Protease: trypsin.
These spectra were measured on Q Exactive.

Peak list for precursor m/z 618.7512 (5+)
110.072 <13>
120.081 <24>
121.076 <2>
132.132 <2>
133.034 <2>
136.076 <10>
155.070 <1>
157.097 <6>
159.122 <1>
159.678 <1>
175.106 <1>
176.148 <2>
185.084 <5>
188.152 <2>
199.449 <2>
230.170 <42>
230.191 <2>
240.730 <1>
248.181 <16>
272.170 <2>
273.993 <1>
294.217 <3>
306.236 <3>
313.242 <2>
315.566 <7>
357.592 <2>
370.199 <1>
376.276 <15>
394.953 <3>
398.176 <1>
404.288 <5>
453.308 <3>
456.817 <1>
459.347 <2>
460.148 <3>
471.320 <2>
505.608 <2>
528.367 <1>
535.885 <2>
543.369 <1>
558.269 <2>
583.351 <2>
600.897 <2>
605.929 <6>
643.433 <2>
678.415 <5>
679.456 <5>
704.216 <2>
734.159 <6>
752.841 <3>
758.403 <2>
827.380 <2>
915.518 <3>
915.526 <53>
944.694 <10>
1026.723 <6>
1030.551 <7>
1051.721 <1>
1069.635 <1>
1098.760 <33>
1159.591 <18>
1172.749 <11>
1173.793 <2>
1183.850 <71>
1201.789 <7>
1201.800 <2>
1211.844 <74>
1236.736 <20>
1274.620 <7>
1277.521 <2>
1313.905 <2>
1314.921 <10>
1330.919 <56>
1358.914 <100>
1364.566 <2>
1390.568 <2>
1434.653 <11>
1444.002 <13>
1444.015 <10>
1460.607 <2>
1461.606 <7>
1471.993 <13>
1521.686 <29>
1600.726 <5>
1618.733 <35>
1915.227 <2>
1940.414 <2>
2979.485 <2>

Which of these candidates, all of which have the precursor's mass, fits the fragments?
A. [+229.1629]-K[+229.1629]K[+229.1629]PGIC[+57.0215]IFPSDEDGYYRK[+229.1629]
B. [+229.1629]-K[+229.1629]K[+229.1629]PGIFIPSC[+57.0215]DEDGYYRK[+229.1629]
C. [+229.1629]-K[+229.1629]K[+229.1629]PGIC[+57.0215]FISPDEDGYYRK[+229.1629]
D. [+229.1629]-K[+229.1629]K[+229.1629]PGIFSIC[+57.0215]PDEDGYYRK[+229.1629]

The peptide is [+229.1629]-K[+229.1629]K[+229.1629]PGIFIPSC[+57.0215]DEDGYYRK[+229.1629] (B). A count of matched b and y ions gives 10 for A, 15 for B, 10 for C and 11 for D.

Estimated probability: 99%
Assigned peaks: imm F = 120.081; imm Y = 136.076; intact tag = 230.170; b1++ = 294.217; b2+++ = 315.566; y1+ = 376.276; internal-PSC[+57.0215]D = 460.148; y3-NH3+ = 678.415; internal-PSC[+57.0215]DED = 704.216; y5+ = 915.526; b2+ = 944.694; y6+ = 1030.551; b4+ = 1098.760; y7+ = 1159.591; a5+ = 1183.850; b5+ = 1211.844; y8+ = 1274.620; a6+ = 1330.919; b6+ = 1358.914; y9+ = 1434.653; a7+ = 1444.002; b7+ = 1471.993; y10+ = 1521.686; y11-H2O+ = 1600.726; y11+ = 1618.733